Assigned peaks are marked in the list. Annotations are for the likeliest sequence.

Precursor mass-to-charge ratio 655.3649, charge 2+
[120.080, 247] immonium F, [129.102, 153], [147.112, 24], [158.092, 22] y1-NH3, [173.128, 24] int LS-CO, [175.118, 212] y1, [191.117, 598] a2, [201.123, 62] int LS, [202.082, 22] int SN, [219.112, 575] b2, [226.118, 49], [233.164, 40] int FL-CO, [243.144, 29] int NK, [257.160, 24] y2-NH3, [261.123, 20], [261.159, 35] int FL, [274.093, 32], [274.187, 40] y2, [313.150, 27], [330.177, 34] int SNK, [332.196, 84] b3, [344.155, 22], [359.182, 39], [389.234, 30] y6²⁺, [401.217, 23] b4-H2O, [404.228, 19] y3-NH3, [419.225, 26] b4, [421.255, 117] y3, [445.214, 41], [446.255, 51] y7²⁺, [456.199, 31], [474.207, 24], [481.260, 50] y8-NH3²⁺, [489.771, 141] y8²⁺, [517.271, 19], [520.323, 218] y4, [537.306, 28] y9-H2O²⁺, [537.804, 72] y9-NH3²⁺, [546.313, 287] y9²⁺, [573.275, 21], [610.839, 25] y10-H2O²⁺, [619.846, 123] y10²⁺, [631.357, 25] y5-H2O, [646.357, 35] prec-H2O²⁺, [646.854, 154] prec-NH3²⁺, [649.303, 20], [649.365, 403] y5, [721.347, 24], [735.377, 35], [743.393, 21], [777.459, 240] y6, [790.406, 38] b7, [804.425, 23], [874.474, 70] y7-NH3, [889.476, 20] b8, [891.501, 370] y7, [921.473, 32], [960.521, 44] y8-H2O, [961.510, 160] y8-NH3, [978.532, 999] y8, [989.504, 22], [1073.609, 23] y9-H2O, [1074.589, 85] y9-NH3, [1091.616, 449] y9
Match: AFLSNKEVFVR
How sure: 99%
Runners-up: none
Elemental formula: C61H96N16O16; Calculated monoisotopic mass: 1308.7190 Da; Share of listed intensity explained: 90%; Cleavages seen: 10 of 10; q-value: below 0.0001; Organism: Flavobacterium johnsoniae; Neutral mass: 1308.715 Da; Stretches of unproven order: none

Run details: Derived from Flavobacterium johnsoniae UW101. The sample: strain: UW101; extract: SDS-PAGE gel bands, trypsin digest. Enzymatic digestion was performed using trypsin. The mass spectrometer used for acquisition was Orbitrap Fusion Lumos.